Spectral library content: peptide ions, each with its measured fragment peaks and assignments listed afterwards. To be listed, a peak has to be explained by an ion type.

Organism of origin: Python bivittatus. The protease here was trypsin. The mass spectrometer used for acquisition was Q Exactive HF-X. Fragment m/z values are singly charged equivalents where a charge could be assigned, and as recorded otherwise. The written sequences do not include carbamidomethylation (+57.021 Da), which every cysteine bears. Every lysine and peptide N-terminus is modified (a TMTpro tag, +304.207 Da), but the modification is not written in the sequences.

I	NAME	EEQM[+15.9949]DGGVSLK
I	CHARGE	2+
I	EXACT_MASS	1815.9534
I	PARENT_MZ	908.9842
mass	height	assignment
1816.960	1000	parent
864.547	431	y6
451.320	378	y1
651.436	311	y3
889.422	288	b5-CH4SO
434.257	219	b1
953.420	170	b5
563.300	155	b2
691.358	150	b3
1102.533	148	b8-CH4SO
564.404	146	y2
305.214	133	tag ion
979.575	110	y7
1003.465	88	b7-CH4SO
1302.647	87	b10-CH4SO
1189.567	85	b9-CH4SO
1062.611	83	y8-CH4SO
663.363	82	a3
1166.531	79	b8
807.525	67	y5
774.395	55	b4-CH4SO
1190.670	54	y9-CH4SO
1319.709	53	y10-CH4SO
1067.464	49	b7
750.504	48	y4
1253.563	45	b9
406.262	40	a1
1138.535	38	a8
535.306	37	a2
1366.648	36	b10
838.394	33	b4
1383.722	28	y10
946.447	26	b6-CH4SO
1348.637	26	b10-H2O
How sure: 99%

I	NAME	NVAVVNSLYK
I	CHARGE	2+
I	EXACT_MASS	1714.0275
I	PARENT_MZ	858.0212
mass	height	assignment
451.321	1000	y1
688.432	640	b4
589.364	618	b3
305.215	489	tag ion
419.258	403	b1
614.384	352	y2
1027.613	343	y6
518.326	293	b2
787.502	185	b5
490.331	180	a2
814.502	168	y4
1126.682	133	y7
928.546	113	y5
1083.651	100	b8-H2O
660.439	93	a4
902.549	93	b6 iso1
989.579	86	b7 iso1
901.546	81	b6
988.577	80	b7
136.076	79	immonium Y
727.470	53	y3
391.265	38	a1
How sure: 99%

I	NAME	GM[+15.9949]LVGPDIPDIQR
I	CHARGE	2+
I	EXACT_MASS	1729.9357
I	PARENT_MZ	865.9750
mass	height	assignment
741.425	1000	y6
1730.939	621	parent
416.261	555	y3
1010.526	385	y9
926.527	326	b7-CH4SO
657.425	230	b4-CH4SO
628.341	224	y5
175.119	191	y1
721.424	169	b4
1109.594	161	y10
990.525	157	b7
558.357	154	b3-CH4SO
1222.678	116	y11
622.355	111	b3
953.506	109	y8
1039.611	104	b8-CH4SO
362.236	101	b1
1251.688	95	b10-CH4SO
714.447	94	b5-CH4SO
611.314	80	y5-NH3
509.271	79	b2
445.272	79	b2-CH4SO
778.447	74	b5
1103.610	64	b8
305.214	63	tag ion
1305.717	58	y12-CH4SO
594.360	49	a3
1315.689	38	b10
286.151	37	y2-NH3
326.171	36	int(PDI)
993.499	33	y9-NH3
303.177	33	y2
454.229	30	int(PDIQ)
270.108	29	int(GPD)
839.426	28	y7-NH3
531.288	24	y4
724.398	24	y6-NH3
399.236	23	y3-NH3
How sure: 99%